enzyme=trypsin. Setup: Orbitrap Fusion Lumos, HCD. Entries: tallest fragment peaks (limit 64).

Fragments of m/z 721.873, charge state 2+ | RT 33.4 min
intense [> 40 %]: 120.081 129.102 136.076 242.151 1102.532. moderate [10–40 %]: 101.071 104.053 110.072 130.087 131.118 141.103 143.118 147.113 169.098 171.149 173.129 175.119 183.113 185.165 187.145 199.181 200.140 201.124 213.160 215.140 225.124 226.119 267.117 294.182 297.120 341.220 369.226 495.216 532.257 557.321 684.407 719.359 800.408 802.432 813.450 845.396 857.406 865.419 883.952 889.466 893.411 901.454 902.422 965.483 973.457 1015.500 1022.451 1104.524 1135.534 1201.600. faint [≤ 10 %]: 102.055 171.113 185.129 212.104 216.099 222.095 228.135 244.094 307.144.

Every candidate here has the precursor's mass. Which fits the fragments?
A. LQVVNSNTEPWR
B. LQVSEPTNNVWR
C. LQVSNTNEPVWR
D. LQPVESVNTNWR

Result: C, LQVSNTNEPVWR. The b and y ion matches total 5 for A, 6 for B, 9 for C and 4 for D.

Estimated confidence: firm
Fragment matches: 175.119 -> y1, 557.321 -> y4, 800.408 -> y6, 901.454 -> y7, 1015.500 -> y8, 1102.532 -> y9, 1201.600 -> y10, 242.151 -> b2, 341.220 -> b3, 225.124 -> b2-NH3, 101.071 -> imm Q, 102.055 -> imm E